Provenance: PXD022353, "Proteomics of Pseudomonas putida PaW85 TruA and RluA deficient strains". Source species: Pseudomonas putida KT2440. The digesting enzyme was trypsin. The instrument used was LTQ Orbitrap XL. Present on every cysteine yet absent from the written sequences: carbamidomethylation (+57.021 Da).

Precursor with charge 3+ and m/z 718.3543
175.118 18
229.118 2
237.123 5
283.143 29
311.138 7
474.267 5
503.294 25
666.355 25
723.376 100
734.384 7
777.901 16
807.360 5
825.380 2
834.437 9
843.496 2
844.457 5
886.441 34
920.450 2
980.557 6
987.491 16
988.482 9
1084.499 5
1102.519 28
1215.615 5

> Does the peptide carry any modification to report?
None.

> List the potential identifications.
YFEGTVAGLLDTYGYSQIR [very strong]

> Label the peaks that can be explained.
y1 175.118
y4 503.294
y5 666.355
y6 723.376
y7 886.441
y8 987.491
y9 1102.519
y10 1215.615
b2 311.138
b8 825.380
y9-H2O 1084.499
b8-H2O 807.360
b9-H2O 920.450
a2 283.143
internal-LD 229.118

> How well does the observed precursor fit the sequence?
Compared with the calculated m/z (718.3565), the error amounts to -3.1 ppm.

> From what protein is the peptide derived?
Histidine--tRNA ligase (hisS, Q88PJ6), residues 24 to 42.

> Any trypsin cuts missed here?
The peptide contains none.